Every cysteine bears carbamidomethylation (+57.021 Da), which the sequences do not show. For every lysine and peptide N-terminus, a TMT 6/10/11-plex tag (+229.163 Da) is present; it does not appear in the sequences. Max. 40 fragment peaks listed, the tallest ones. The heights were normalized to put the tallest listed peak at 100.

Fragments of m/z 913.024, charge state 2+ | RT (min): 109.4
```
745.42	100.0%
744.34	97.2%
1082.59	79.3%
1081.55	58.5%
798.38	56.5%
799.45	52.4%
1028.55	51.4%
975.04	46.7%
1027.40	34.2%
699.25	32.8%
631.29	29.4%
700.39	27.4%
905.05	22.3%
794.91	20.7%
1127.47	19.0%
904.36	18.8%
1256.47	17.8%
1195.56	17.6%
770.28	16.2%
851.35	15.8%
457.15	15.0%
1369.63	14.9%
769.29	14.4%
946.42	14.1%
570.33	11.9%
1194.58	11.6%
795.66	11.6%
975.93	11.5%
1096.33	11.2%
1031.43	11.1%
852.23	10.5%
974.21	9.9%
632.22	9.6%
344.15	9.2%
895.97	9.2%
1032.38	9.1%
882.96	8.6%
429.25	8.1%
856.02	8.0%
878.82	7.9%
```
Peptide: NLLEVPADLPPYVR (prob. 99%)
Modifications: only the fixed ones
Chemical formula: C82[13C]4H138N19[15N]O23
Calculated monoisotopic mass: 1824.0348 Da
Share of listed intensity explained: 36%
Bond coverage: 7 of 13
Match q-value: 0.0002
Protein match: Trophoblast glycoprotein (Tpbg, Q9Z0L0)
Residues: 81-94
Taxon: Mus musculus
What each peak is:
```
745.42	100.0% <?>
744.34	97.2% <y6>
1082.59	79.3% <?>
1081.55	58.5% <b8>
798.38	56.5% <b5>
799.45	52.4% <?>
1028.55	51.4% <?>
975.04	46.7% <?>
1027.40	34.2% <y9>
699.25	32.8% <b4>
631.29	29.4% <y5>
700.39	27.4% <?>
905.05	22.3% <?>
794.91	20.7% <?>
1127.47	19.0% <?>
904.36	18.8% <?>
1256.47	17.8% <?>
1195.56	17.6% <?>
770.28	16.2% <?>
851.35	15.8% <?>
457.15	15.0% <b2>
1369.63	14.9% <?>
769.29	14.4% <?>
946.42	14.1% <?>
570.33	11.9% <b3>
1194.58	11.6% <b9>
795.66	11.6% <?>
975.93	11.5% <?>
1096.33	11.2% <?>
1031.43	11.1% <?>
852.23	10.5% <?>
974.21	9.9% <?>
632.22	9.6% <y5 iso1>
344.15	9.2% <b1>
895.97	9.2% <?>
1032.38	9.1% <?>
882.96	8.6% <?>
429.25	8.1% <a2>
856.02	8.0% <?>
878.82	7.9% <?>
```

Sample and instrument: This sample is of Mus musculus origin. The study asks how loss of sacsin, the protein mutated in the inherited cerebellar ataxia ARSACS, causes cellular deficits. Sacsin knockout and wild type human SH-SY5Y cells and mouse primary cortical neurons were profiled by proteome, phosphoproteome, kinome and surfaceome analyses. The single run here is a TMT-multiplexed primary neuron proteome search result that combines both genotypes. Digestion protease: trypsin. Fragmentation technique: CID. Fragment m/z values are accurate only to about 0.5.